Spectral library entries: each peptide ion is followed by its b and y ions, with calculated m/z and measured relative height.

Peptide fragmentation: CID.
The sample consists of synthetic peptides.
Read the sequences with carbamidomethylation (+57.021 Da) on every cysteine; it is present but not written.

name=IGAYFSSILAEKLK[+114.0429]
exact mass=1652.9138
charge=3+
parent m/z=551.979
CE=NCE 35
171.113 : 4 b2
242.150 : 4 b3
261.156 : 20 y1
316.192 : 2 y4++
351.711 : 14 y5++
374.240 : 11 y2
405.213 : 5 b4
408.253 : 39 y6++
464.795 : 5 y7++
502.335 : 23 y3
508.311 : 5 y8++
552.282 : 1 b5
625.361 : 25 y10++
631.377 : 70 y4
639.314 : 2 b6
640.848 : 10 b12++
697.390 : 15 b13++
702.414 : 100 y5
706.893 : 28 y11++
726.346 : 12 b7
742.411 : 39 y12++
770.922 : 57 y13++
815.499 : 32 y6
839.430 : 48 b8
952.514 : 12 b9
1023.551 : 2 b10
1152.594 : 4 b11
1280.688 : 3 b12

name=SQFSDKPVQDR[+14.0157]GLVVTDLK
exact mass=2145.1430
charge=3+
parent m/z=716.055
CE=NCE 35
216.098 : 3 b2
260.197 : 10 y2
363.166 : 4 b3
476.271 : 1 y4
507.819 : 4 y9++
565.225 : 4 b5
575.340 : 1 y5
629.362 : 3 y11++
651.826 : 2 b11++
674.408 : 1 y6
678.896 : 1 y12++
680.336 : 2 b12++
693.320 : 4 b6
727.422 : 8 y13++
736.878 : 1 b13++
786.412 : 3 b14++
787.492 : 1 y7
791.470 : 13 y14++
835.947 : 2 b15++
844.514 : 1 y8
848.983 : 6 y15++
886.471 : 5 b16++
892.499 : 22 y16++
943.984 : 100 b17++
966.033 : 33 y17++
1000.526 : 10 b18++
1132.527 : 4 b10

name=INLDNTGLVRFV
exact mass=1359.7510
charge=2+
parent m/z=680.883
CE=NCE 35
228.134 : 5 b2
265.155 : 14 y2
341.218 : 5 b3
345.719 : 2 y6++
396.242 : 2 y7++
421.256 : 54 y3
453.264 : 7 y8++
456.245 : 5 b4
510.777 : 6 y9++
520.324 : 21 y4
548.809 : 24 b10++
567.319 : 33 y10++
570.288 : 12 b5
622.343 : 100 b11++
624.341 : 36 y11++
633.408 : 15 y5
671.336 : 63 b6
690.430 : 19 y6
728.357 : 3 b7
791.477 : 8 y7
841.441 : 7 b8
905.520 : 13 y8
940.510 : 18 b9
1020.547 : 21 y9
1096.611 : 23 b10
1133.631 : 11 y10
1247.674 : 2 y11

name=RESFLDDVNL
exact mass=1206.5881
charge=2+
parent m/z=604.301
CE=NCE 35
246.145 : 37 y2
286.151 : 2 b2
345.213 : 4 y3
373.183 : 3 b3
374.685 : 1 b6++
432.198 : 5 b7++
460.240 : 8 y4
481.733 : 56 b8++
520.251 : 10 b4
538.754 : 74 b9++
575.267 : 12 y5
633.336 : 20 b5
688.351 : 5 y6
748.362 : 17 b6
835.420 : 2 y7
863.389 : 25 b7
922.452 : 1 y8
962.458 : 100 b8
1076.501 : 12 b9

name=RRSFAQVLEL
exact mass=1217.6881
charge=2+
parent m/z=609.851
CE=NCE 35
261.145 : 5 y2
309.677 : 2 b5++
313.210 : 3 b2
374.229 : 19 y3
423.241 : 19 b7++
479.783 : 34 b8++
544.304 : 100 b9++
547.310 : 2 b4
601.356 : 42 y5
746.406 : 2 b6
845.474 : 3 b7
958.558 : 3 b8
1062.594 : 2 y9

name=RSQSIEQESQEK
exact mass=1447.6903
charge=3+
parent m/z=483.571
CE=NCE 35
147.113 : 5 y1
186.603 : 8 b3++
230.119 : 14 b4++
244.140 : 5 b2
276.155 : 16 y2
286.661 : 54 b5++
310.648 : 5 y5++
351.182 : 76 b6++
372.199 : 14 b3
374.677 : 54 y6++
404.214 : 19 y3
415.212 : 57 b7++
439.199 : 73 y7++
459.231 : 46 b4
491.246 : 68 y4
495.741 : 3 y8++
523.249 : 19 b9++
539.257 : 5 y9++
572.315 : 100 b5
587.278 : 35 b10++
603.286 : 11 y10++
620.289 : 68 y5
646.802 : 5 y11++
651.800 : 46 b11++
701.358 : 46 b6
748.347 : 81 y6
829.416 : 8 b7
877.390 : 51 y7

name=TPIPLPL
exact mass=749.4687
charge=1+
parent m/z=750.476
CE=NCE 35
229.155 : 48 y2
312.192 : 9 b3
342.239 : 5 y3
409.245 : 11 b4
439.292 : 74 y4
522.329 : 100 b5
552.376 : 16 y5
619.381 : 6 b6

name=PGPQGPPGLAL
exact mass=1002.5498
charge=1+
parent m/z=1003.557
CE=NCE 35
380.193 : 10 b4
437.214 : 6 b5
470.297 : 7 y5
534.267 : 7 b6
567.350 : 100 y6
624.372 : 37 y7
631.320 : 2 b7
688.341 : 7 b8
752.430 : 1 y8
801.425 : 71 b9
849.483 : 72 y9
872.462 : 71 b10
906.504 : 17 y10

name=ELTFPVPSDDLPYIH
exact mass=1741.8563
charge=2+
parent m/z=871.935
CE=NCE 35
344.182 : 4 b3
491.250 : 4 b4
528.753 : 5 y9++
529.277 : 13 y4
626.814 : 17 y11++
642.361 : 7 y5
687.371 : 15 b6
700.348 : 26 y12++
750.872 : 9 y13++
757.388 : 2 y6
959.447 : 1 y8
1056.500 : 100 y9
1101.510 : 3 b10
1155.568 : 4 y10
1214.594 : 7 b11
1252.621 : 82 y11
1399.689 : 4 y12
1500.737 : 1 y13
1587.794 : 1 b14